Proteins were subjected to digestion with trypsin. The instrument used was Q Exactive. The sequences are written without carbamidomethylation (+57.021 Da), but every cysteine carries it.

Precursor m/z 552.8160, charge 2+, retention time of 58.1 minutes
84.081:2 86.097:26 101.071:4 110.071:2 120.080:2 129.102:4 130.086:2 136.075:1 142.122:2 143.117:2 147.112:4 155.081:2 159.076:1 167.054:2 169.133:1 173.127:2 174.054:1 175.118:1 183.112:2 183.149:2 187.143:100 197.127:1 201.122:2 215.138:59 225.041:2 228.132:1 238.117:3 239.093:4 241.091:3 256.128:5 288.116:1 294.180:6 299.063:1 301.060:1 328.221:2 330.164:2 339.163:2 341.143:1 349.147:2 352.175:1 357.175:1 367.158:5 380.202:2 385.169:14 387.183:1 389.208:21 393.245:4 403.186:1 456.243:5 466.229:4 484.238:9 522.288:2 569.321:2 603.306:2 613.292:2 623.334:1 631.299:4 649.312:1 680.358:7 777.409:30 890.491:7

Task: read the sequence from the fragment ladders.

Precursor m/z 552.8160 at 2+ works out to 1103.617 Da neutral mass.

y series, C-terminal residue first, counted from water plus a proton (19.018):
y1 147.112: +128.094 = K
y2 294.180: +147.068 = F
y3 393.245: +99.065 = V
y4 522.288: +129.043 = E
y5 623.334: +101.046 = T
y6 680.358: +57.024 = G
y7 777.409: +97.051 = P
y8 890.491: +113.082 = L/I
Delta mass, final y ion to intact peptide (MH+): 214.13 = a mass that would fit L/I + T

b ladder, starting at 1.007 for a proton, read from the N-terminus:
b2 215.138: +214.131 = a mass that would fit L/I + T
b3 328.221: +113.083 = L/I

Together the steps give [214.131 Da]LPGTEVFK, with each open stretch written as its mass. L is written for L/I.

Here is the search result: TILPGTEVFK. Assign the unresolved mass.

214.131: TI, 214.132 by calculation
The peptide's calculated mass is 1103.623 Da.

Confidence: confident, 99%
Peak annotations:
84.081: immonium K-NH3
86.097: immonium L/I
120.080: immonium F
129.102: y1-H2O+
130.086: y1-NH3+
147.112: y1+
155.081: int(PG)
159.076: int(GT)
187.143: a2+
197.127: b2-H2O+
215.138: b2+
238.117: int(PGT-H2O)
256.128: int(PGT)
288.116: int(GTE)
294.180: y2+
328.221: b3+
330.164: int(TEV)
380.202: y7-H2O++
385.169: int(PGTE)
387.183: int(GTEV)
389.208: y7++
393.245: y3+
484.238: int(PGTEV)
522.288: y4+
623.334: y5+
680.358: y6+
777.409: y7+
890.491: y8+